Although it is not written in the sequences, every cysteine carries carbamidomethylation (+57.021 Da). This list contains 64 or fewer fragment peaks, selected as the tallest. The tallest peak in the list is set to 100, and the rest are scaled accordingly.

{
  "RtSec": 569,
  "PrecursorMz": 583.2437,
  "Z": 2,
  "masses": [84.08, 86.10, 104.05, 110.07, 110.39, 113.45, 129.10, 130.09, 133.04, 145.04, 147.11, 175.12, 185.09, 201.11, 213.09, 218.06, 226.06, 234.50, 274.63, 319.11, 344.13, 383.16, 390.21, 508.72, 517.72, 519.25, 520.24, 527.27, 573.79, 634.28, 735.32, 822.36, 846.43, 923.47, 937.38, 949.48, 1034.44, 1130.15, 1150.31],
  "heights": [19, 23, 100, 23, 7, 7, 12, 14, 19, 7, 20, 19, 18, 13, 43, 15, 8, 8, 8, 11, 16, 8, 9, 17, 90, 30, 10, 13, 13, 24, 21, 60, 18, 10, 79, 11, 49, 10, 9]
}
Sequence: MPDSTDEQSR
P(correct): 0.99
Mods: none
Chemical formula: C44H72N14O21S
Calculated mass: 1164.4717 Da
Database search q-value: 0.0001
Order taken from the database: Q8-S9
Peak assignments: 104.05 imm M | 175.12 y1 | 185.09 internal PD-CO | 201.11 a2 | 213.09 internal PD | 344.13 b3 | 390.21 y3 | 508.72 y9-H2O++ | 517.72 y9++ | 519.25 y4 | 634.28 y5 | 735.32 y6 | 822.36 y7 | 937.38 y8 | 1034.44 y9

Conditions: The protease used was trypsin. The fragmentation method was HCD.